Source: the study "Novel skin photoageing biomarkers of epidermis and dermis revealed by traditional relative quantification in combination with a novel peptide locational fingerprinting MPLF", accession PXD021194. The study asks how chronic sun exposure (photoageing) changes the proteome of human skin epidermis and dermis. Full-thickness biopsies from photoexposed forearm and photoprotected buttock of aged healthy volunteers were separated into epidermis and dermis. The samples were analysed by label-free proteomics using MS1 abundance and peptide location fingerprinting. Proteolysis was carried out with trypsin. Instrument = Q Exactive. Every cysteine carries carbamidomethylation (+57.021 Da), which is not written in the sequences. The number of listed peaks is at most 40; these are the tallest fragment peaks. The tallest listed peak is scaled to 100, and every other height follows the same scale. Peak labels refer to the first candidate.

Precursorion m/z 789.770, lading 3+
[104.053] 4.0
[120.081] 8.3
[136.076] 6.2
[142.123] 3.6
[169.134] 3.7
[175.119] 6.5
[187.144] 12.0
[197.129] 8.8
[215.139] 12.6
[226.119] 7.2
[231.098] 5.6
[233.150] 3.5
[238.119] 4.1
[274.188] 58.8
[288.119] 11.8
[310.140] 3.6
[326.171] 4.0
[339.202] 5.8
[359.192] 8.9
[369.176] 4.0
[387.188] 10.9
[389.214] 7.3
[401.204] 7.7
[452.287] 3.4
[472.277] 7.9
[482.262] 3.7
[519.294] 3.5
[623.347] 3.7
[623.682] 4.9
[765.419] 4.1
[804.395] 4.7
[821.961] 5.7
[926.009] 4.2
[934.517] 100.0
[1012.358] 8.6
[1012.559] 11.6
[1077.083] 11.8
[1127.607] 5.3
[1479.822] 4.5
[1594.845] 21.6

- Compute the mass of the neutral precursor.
  The m/z less the proton mass (1.00728), all multiplied by 3, is 2366.288 Da.

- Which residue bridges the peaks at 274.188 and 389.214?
  Between the peaks lies a gap of 115.026, matching aspartate (D), for which the residue mass is 115.027.

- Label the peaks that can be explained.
  175.119 is y1+ | 274.188 is y2+ | 389.214 is y3+ | 804.395 is y7+ | 765.419 is y14++ | 821.961 is y15++ | 934.517 is y17++ | 1012.559 is y19++ | 1077.083 is y20++ | 1127.607 is y21++ | 215.139 is b2+ | 401.204 is b4+ | 926.009 is y17-NH3++ | 197.129 is b2-H2O+ | 326.171 is b3-H2O+ | 482.262 is b5-H2O+ | 187.144 is a2+ | 226.119 is PQ internal | 231.098 is TE internal | 288.119 is TEG internal | 339.202 is PQL internal | 387.188 is TEGV internal | 452.287 is PQLL internal

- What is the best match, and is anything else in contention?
  ITEGVPQLLIVLTADRSGDDVR [99%]

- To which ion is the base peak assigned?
  m/z: 934.517 | Ion: y17++ | Description: the last 17 residues (PQLLIVLTADRSGDDVR), charge 2+